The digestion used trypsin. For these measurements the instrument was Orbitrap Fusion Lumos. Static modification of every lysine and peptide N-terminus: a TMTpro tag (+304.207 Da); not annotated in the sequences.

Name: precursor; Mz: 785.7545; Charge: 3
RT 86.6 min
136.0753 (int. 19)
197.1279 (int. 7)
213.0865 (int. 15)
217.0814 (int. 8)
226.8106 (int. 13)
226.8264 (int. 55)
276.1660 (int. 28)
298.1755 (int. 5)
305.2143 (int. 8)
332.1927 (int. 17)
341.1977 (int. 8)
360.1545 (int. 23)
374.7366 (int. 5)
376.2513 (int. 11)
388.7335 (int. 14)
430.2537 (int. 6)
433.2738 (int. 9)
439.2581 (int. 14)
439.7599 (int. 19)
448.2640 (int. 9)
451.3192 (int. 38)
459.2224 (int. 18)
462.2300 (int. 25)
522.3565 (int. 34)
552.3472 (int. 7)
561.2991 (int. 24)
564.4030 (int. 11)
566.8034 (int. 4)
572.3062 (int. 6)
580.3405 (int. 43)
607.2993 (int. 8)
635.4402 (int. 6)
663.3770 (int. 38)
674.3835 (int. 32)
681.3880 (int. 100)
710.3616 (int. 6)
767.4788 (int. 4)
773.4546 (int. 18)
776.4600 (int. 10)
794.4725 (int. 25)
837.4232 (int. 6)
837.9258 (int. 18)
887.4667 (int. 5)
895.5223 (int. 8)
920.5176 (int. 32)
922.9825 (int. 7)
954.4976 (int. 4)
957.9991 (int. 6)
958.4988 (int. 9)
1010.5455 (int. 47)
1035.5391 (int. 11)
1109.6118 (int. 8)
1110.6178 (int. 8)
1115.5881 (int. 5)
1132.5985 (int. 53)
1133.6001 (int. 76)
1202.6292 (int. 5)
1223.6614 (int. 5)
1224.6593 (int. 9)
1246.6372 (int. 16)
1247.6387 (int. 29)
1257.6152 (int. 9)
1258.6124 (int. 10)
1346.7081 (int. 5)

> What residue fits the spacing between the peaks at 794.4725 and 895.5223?
The gap is 101.0498, which matches threonine (T), residue mass 101.0477.

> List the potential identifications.
AGFTITDVNPDFVIVGETR (0.99)

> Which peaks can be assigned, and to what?
b4 681.3880; y10 1132.5985; b7 1010.5455; b3 580.3405; b4-H2O 663.3770; y8 920.5176; y6 674.3835; y2 276.1660; b5 794.4725; y4 462.2300; y5 561.2991; int. PDF 360.1545; y7 773.4546; int. PDFV 459.2224; y11 1246.6372; int. PD 213.0865; y9 1035.5391; b1 376.2513; b5-H2O 776.4600; b2 433.2738; whole tag 305.2143; b6 895.5223; b8 isotope 1110.6178; int. TD 217.0814; b8 1109.6118; a3 552.3472; int. PDFVI 572.3062; b9 1223.6614; y10 2+ 566.8034

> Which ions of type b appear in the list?
b1, b2, b3, b4, b5, b6, b7, b8 and b9.